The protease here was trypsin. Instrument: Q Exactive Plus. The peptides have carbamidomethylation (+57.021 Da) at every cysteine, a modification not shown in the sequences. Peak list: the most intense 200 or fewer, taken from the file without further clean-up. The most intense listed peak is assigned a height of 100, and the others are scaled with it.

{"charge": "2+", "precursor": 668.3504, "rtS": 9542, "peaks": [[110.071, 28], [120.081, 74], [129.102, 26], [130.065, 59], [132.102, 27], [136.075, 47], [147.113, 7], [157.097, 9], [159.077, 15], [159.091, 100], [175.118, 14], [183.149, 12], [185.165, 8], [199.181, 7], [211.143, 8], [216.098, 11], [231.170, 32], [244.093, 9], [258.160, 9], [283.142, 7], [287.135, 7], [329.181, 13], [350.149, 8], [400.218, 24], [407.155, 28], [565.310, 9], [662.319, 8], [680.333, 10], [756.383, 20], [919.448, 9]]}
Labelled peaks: y1 +L 132.102; y2 +V 231.170; b2 +AS 159.077; b3 +G 216.098; b4 +A 287.135; b5 +L 400.218; b8 +INE 756.383; b9 +Y 919.448; int. NE 244.093; int. SGAL 329.181; int. YW 350.149; int. NEY 407.155; immonium Y 136.075; immonium W 159.091
Call: ASGALINEYWVL, very strong, 99%
Elemental formula: C63H94N14O18; Theoretical neutral mass: 1334.6871 Da; Bond coverage: 8 of 11; Precursor neutral mass: 1334.686 Da